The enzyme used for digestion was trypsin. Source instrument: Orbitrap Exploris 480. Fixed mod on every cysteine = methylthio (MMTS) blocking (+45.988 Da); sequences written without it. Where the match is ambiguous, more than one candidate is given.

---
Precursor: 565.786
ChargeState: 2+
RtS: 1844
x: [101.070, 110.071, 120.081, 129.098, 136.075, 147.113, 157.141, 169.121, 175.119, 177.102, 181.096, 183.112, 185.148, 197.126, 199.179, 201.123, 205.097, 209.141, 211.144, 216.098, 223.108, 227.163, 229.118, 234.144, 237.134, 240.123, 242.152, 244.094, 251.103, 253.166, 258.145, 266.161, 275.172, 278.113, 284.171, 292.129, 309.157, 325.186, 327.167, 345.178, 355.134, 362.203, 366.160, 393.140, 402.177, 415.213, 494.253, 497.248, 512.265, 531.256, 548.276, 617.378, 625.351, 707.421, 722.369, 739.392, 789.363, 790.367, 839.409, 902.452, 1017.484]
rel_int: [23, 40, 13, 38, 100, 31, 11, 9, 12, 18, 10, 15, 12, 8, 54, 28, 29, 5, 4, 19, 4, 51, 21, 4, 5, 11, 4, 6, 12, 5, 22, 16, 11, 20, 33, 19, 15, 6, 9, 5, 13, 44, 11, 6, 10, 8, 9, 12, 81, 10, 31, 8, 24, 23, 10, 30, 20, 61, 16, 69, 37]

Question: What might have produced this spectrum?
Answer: LDYNLPMHK
Estimated confidence: 99%
Runners-up: none close

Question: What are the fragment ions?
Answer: 136.08 immonium Y | 512.27 y4 | 902.45 y7 | 110.07 immonium H | 1017.48 y8 | 284.17 y2 | 147.11 y1 | 739.39 y6 | 201.12 a2 | 625.35 y5 | 229.12 b2 | 266.16 y2-H2O | 366.16 int(PMH) | 722.37 y6-NH3 | 494.25 y4-H2O | 415.21 y3 | 393.14 int(DYN) | 325.19 int(NLP)

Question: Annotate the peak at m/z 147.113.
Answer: It is y1 at m/z 147.113: the last residue (K), charge 1+.